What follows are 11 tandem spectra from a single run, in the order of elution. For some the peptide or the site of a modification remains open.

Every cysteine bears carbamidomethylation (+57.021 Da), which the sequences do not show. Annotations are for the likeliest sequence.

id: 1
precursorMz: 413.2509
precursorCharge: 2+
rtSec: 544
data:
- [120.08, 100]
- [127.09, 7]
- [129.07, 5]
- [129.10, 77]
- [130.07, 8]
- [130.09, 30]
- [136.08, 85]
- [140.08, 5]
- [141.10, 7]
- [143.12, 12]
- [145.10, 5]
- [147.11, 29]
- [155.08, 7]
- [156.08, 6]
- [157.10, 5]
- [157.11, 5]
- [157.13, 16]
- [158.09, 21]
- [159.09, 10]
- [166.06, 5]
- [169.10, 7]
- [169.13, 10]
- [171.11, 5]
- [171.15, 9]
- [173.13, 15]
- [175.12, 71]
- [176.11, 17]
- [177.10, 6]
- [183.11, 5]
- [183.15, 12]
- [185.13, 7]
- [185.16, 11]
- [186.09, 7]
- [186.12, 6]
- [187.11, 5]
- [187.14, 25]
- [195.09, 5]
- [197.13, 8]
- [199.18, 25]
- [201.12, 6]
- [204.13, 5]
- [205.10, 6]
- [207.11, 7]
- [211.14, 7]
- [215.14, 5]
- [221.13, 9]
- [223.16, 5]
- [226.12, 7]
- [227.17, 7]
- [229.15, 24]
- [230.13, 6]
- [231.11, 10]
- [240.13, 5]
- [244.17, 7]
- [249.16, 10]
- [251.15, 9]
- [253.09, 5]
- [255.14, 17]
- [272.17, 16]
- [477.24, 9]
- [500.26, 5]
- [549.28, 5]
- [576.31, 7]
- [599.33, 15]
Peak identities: y1 = 175.12, y1-17 = 158.09, y2-17 = 255.14, a2 = 157.13, y2 = 272.17, b2 = 185.13, y1-18 = 157.11
Peptide: LANVVGPR, probability 0.80
Measured neutral mass: 824.487 Da

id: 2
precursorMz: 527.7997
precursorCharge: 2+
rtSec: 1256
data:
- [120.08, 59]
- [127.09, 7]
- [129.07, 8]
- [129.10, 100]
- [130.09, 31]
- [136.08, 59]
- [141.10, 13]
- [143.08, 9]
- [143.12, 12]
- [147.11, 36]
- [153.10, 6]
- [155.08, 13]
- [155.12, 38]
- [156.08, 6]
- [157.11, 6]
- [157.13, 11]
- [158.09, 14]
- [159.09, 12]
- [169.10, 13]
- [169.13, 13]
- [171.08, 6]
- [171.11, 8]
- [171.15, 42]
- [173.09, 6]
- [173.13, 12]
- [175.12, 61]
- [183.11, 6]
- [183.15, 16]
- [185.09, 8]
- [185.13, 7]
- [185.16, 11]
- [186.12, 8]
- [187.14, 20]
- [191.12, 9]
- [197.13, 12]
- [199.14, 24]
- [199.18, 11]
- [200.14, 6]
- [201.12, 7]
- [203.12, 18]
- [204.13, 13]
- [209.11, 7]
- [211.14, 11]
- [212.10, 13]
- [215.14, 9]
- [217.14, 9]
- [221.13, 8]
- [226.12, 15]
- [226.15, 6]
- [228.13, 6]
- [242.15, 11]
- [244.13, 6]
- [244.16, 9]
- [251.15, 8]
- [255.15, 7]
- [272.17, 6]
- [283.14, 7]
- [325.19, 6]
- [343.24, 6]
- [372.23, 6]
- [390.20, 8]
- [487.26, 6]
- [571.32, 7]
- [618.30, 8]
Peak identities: y1-18 = 129.10, a2 = 171.15, y1 = 147.11, y1-17 = 130.09, b2 = 199.14, y2-17 = 244.13
Peptide: VVAPNLEANK, probability 0.60
Measured neutral mass: 1053.585 Da

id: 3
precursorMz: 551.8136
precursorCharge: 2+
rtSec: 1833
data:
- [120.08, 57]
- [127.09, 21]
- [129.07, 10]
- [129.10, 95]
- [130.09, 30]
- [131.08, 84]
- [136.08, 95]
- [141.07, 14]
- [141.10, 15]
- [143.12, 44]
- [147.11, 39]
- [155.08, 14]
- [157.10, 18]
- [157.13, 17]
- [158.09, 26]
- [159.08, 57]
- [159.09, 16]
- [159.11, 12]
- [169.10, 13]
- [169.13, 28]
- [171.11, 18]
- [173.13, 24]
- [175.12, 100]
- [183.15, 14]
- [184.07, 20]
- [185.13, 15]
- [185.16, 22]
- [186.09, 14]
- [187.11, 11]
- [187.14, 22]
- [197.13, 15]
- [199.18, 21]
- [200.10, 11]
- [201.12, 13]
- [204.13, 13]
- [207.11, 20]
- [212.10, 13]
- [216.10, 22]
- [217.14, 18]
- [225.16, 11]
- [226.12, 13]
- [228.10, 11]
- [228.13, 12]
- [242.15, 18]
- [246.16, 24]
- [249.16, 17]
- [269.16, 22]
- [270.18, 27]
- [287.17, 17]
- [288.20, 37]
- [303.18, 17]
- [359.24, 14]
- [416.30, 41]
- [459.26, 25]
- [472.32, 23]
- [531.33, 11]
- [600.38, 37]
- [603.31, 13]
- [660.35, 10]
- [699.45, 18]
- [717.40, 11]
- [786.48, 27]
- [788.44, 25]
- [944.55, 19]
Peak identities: y1 = 175.12, a2 = 131.08, b2 = 159.08, y5 = 600.38, y7 = 786.48, y1-17 = 158.09, y2 = 246.16, y4 = 472.32, b3 = 216.10, y9 = 944.55, y6 = 699.45, b2-18 = 141.07, y3 = 359.24
Peptide: SAGTSVQLLAR, probability 0.99
Measured neutral mass: 1101.613 Da

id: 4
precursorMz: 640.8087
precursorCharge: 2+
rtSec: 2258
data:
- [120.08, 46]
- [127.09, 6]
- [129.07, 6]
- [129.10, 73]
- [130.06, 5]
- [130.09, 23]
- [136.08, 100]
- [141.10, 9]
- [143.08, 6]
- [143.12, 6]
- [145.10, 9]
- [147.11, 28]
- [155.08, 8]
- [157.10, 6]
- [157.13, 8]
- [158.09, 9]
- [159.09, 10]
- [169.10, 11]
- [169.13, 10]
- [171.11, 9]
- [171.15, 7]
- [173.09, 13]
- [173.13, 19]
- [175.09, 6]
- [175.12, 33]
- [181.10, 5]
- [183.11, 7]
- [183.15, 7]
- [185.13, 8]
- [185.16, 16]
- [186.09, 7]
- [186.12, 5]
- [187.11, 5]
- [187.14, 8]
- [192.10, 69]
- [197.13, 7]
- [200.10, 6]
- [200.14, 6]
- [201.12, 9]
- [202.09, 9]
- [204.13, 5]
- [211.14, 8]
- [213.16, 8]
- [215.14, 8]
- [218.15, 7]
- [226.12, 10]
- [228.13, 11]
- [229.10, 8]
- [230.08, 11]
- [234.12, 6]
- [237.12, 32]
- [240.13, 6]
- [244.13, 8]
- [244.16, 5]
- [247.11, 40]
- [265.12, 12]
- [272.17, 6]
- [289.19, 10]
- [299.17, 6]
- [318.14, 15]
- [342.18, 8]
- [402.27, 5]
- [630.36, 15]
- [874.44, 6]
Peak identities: immonium Y = 136.08, y1-18 = 129.10, b2-18 = 247.11, a2 = 237.12, y1 = 147.11, y1-17 = 130.09, y6 = 630.36, b3-18 = 318.14, b2 = 265.12, internal TAA-18 = 226.12, y3 = 289.19, y2-17 = 201.12, internal PML = 342.18, internal TAA = 244.13, y2 = 218.15, y2-18 = 200.14, y8 = 874.44, y4 = 402.27
Peptide: YTAADEPMLAAK, probability 0.90
Measured neutral mass: 1279.603 Da

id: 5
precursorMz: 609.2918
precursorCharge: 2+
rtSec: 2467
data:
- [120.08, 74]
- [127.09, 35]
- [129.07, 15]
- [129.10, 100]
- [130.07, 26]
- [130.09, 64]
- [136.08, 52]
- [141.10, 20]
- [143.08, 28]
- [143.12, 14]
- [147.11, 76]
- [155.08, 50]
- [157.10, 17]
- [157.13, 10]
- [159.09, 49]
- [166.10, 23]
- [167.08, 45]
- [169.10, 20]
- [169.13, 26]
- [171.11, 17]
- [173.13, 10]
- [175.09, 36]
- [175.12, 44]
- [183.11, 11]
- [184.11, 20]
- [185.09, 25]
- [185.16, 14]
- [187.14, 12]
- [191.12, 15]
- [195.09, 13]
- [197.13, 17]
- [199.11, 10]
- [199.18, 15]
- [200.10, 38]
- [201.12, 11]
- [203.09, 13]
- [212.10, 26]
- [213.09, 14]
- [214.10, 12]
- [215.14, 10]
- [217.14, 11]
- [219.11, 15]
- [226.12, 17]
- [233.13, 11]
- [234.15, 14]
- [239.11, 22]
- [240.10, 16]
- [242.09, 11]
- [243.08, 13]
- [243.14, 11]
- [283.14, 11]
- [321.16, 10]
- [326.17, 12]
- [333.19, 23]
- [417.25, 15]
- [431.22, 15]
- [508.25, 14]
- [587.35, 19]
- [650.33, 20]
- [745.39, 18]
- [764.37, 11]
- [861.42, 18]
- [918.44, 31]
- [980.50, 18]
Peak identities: y1-18 = 129.10, y1 = 147.11, y1-17 = 130.09, immonium Y = 136.08, immonium W = 159.09, a2 = 175.09, y8 = 918.44, y2 = 333.19, y5 = 650.33, y7 = 861.42, internal APG = 226.12, y7^2+ = 431.22, y9^2+ = 508.25, b2 = 203.09, y6 = 764.37
Peptide: MAPGPNGPYWK, probability 0.99
Measured neutral mass: 1216.569 Da

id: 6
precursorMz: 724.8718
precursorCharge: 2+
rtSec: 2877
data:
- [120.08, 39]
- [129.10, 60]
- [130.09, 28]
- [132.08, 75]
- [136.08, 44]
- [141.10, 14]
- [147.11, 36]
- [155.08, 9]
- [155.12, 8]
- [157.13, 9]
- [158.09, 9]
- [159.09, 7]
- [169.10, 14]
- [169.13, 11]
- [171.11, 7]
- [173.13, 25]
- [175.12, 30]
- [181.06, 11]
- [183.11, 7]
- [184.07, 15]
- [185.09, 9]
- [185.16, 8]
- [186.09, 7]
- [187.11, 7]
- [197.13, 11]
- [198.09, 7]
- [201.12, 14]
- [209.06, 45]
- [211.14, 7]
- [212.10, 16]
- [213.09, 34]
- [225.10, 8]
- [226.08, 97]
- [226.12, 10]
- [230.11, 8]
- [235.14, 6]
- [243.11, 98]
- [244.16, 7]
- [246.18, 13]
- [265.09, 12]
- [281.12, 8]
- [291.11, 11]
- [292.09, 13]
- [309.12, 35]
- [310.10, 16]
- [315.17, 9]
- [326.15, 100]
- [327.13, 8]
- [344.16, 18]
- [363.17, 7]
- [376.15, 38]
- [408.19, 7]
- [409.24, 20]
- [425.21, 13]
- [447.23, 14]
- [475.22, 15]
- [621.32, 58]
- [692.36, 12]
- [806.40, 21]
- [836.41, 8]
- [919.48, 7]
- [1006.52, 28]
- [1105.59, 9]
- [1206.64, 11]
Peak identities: b3-18 = 326.15, b2 = 243.11, b2-17 = 226.08, y1-18 = 129.10, y5 = 621.32, immonium Y = 136.08, internal PDY = 376.15, y1 = 147.11, internal PD = 213.09, y9 = 1006.52, y1-17 = 130.09, internal TV-28 = 173.13, y7 = 806.40, y3 = 409.24, b3 = 344.16, internal QT-18 = 212.10, internal PDYV = 475.22, internal AP = 169.10, internal TV = 201.12, internal AP-28 = 141.10, y2 = 246.18, b4-18 = 425.21, y6 = 692.36, y11 = 1206.64, internal SIN = 315.17, internal PD-28 = 185.09, y10 = 1105.59, internal NA-28 = 158.09, b2-18 = 225.10, internal QT = 230.11, b3-17 = 327.13, internal VS = 187.11, internal TV-18 = 183.11, internal NA = 186.09, y8 = 919.48
Peptide: NQTVSINAPDYVK, probability 0.99
Measured neutral mass: 1447.729 Da

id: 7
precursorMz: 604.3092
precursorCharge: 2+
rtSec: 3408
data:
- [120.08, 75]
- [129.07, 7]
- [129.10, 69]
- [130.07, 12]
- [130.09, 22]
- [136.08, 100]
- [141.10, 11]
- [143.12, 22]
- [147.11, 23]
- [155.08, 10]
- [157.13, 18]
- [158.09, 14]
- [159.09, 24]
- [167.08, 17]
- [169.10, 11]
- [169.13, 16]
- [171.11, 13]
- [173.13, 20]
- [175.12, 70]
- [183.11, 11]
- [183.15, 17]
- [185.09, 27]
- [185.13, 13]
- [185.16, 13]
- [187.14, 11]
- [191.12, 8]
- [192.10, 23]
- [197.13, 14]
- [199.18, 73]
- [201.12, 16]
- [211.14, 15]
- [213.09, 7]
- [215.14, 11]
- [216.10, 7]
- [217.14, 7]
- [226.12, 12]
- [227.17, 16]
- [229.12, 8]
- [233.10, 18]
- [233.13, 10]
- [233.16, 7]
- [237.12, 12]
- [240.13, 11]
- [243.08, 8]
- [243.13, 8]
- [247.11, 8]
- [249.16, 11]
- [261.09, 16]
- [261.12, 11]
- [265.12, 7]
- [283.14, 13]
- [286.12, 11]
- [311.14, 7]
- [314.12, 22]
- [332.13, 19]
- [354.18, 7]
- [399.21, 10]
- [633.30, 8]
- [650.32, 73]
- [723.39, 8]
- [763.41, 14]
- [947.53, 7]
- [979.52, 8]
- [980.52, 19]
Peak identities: immonium Y = 136.08, y5 = 650.32, y1 = 175.12, b3-18 = 314.12, b3 = 332.13, a2 = 233.10, b2 = 261.09, y6 = 763.41, y1-17 = 158.09, y5-17 = 633.30, b2-18 = 243.08, y8 = 947.53
Peptide: EMALLPYTNR, probability 0.99
Measured neutral mass: 1206.604 Da

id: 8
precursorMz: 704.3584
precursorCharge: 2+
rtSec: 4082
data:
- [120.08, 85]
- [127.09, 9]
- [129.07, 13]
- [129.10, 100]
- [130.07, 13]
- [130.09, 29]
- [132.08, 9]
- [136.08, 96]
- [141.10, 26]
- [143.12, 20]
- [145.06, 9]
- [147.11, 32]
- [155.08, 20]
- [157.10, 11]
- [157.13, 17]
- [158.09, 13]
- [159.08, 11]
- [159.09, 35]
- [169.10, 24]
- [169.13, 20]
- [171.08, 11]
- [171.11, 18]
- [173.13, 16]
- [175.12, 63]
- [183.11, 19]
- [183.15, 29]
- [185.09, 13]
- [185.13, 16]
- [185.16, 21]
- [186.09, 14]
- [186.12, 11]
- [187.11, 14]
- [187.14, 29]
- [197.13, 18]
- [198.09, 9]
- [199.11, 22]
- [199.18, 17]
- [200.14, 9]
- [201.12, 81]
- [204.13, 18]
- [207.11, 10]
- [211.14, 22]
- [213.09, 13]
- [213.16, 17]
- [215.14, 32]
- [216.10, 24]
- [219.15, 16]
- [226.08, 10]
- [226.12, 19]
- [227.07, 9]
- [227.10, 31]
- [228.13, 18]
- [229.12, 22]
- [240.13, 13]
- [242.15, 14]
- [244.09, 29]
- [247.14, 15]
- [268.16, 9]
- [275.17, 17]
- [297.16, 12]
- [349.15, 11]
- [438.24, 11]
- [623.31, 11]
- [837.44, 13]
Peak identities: y1-18 = 129.10, immonium Y = 136.08, a2 = 201.12, y1 = 147.11, y1-17 = 130.09, b2 = 229.12, y2 = 204.13, y3 = 275.17, y2-17 = 187.11, y8 = 837.44, y4 = 438.24, y2-18 = 186.12, internal ANY = 349.15, y6 = 623.31
Peptide: DLQDVTLANYAGK, probability 0.99
Measured neutral mass: 1406.702 Da

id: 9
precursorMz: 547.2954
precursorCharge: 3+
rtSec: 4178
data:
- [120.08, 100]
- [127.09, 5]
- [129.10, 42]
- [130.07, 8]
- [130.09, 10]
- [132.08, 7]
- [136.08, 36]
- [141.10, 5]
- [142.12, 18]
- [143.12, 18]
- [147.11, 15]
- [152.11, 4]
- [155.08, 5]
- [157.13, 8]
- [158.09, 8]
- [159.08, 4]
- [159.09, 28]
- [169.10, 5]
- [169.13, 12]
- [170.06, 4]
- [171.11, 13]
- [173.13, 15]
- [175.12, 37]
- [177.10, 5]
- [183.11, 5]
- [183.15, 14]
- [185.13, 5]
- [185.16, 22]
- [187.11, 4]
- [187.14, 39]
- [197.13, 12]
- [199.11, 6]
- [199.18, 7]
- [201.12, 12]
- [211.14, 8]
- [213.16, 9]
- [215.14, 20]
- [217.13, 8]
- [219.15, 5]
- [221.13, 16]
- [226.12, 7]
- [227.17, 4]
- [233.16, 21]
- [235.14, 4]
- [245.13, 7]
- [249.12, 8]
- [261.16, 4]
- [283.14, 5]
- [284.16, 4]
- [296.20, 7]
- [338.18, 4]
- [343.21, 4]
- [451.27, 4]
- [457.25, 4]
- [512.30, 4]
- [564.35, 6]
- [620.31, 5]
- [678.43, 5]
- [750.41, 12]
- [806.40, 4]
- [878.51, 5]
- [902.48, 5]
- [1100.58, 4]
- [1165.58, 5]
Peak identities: immonium F = 120.08, a2 = 187.14, y1 = 175.12, immonium Y = 136.08, b2 = 215.14, b2-18 = 197.13, y6 = 750.41, y1-17 = 158.09, y4 = 564.35, y7 = 878.51, y10 = 1165.58, y2 = 338.18, y3 = 451.27
Peptide: ITFIDGDKGELLYR, probability 0.99
Measured neutral mass: 1638.864 Da

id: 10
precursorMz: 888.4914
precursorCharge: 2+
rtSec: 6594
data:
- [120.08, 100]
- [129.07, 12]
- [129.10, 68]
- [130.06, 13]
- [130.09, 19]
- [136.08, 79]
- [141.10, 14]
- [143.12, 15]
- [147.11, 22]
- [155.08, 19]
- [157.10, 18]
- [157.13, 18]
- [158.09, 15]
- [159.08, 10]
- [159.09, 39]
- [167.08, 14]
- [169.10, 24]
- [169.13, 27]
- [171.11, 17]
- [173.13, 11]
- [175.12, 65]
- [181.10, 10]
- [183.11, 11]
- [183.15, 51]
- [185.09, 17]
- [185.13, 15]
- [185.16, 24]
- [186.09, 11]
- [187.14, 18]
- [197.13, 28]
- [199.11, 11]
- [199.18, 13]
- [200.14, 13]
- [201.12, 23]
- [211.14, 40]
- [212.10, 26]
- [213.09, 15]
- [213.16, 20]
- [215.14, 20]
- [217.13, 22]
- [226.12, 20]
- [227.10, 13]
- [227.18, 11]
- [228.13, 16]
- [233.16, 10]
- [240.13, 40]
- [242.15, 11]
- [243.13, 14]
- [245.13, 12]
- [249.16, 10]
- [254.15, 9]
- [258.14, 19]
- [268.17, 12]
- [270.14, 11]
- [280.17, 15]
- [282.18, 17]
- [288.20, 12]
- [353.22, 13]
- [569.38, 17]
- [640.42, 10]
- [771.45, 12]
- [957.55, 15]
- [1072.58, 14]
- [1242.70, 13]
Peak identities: immonium Y = 136.08, a2 = 129.10, y1 = 175.12, b3-18 = 240.13, b3 = 258.14, b2 = 157.10, y5 = 569.38, internal APL = 282.18, y1-17 = 158.09, y9 = 957.55, y10 = 1072.58, b4-18 = 353.22, y2 = 288.20, y7 = 771.45, y6 = 640.42
Peptide: GVTLYGIDSVMAPLAIR, probability 0.99
Measured neutral mass: 1774.968 Da

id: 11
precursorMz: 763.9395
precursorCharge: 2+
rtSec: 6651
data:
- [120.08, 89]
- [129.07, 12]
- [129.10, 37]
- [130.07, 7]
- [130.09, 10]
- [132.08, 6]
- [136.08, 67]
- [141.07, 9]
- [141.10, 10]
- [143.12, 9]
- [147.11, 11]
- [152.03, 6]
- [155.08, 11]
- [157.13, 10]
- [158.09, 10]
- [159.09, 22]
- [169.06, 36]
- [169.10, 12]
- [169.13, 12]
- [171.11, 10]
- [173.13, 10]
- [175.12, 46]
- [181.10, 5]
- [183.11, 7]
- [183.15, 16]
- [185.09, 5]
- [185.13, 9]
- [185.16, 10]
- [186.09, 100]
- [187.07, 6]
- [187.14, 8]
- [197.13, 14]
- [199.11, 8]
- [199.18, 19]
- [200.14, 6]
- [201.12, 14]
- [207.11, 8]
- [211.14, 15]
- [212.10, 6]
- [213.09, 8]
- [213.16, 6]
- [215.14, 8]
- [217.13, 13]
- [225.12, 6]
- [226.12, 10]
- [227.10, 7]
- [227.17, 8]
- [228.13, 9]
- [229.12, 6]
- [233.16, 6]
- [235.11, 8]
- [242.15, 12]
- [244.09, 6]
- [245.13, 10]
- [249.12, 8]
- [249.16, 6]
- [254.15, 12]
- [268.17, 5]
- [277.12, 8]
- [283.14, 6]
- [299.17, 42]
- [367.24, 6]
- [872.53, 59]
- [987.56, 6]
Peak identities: b2 = 186.09, immonium F = 120.08, y7 = 872.53, y1 = 175.12, b3 = 299.17, b2-17 = 169.06, a2 = 158.09, y8 = 987.56
Peptide: GQLLQDPFLNILR, probability 0.90
Measured neutral mass: 1525.864 Da

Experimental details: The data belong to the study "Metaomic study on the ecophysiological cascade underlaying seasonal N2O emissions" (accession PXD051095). Long-term metaproteomics, resolved with metagenomes, was combined with ex situ kinetic tests to study the ecophysiology of a nitrous oxide (N2O)-emitting wastewater treatment plant community across seasons. The aim was to find the environmental and operational triggers of nitrification imbalance that lead to N2O emissions. Runs are activated sludge biomass samples collected over time. Experimental condition: organism: wastewater treatment plant microbial community; extract: total protein, tryptic peptides. Digestion: trypsin. Note that the data were acquired on Q Exactive Plus with HCD fragmentation.